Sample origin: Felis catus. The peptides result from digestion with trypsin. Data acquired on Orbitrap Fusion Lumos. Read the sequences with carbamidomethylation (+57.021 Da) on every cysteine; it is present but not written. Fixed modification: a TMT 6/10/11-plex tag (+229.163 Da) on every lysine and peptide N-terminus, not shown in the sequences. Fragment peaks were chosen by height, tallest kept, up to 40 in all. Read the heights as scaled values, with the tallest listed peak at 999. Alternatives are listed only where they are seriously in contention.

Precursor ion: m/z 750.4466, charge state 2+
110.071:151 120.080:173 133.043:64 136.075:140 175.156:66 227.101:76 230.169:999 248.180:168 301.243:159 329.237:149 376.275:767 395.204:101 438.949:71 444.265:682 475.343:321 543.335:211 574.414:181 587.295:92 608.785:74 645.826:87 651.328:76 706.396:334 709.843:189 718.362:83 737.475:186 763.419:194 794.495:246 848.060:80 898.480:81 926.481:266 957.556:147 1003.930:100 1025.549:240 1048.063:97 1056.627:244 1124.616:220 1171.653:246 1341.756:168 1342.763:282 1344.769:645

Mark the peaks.
376.28	y1+ +K
475.34	y2+ +V
574.41	y3+ +V
737.48	y4+ +Y
794.50	y5+ +G
957.56	y6+ +Y
1056.63	y7+ +V
1171.65	y8+ +D
329.24	b1+ +V
444.27	b2+ +D
543.34	b3+ +V
706.40	b4+ +Y
763.42	b5+ +G
926.48	b6+ +Y
1025.55	b7+ +V
1124.62	b8+ +V
301.24	a1+
898.48	a6+
136.08	imm Y
230.17	tag ion

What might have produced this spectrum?
VDVYGYVVK
Certainty: very high

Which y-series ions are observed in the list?
y1, y2, y3, y4, y5, y6, y7 and y8.

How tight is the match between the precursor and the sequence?
Compared with the calculated m/z (750.4473), the error amounts to -1.0 ppm.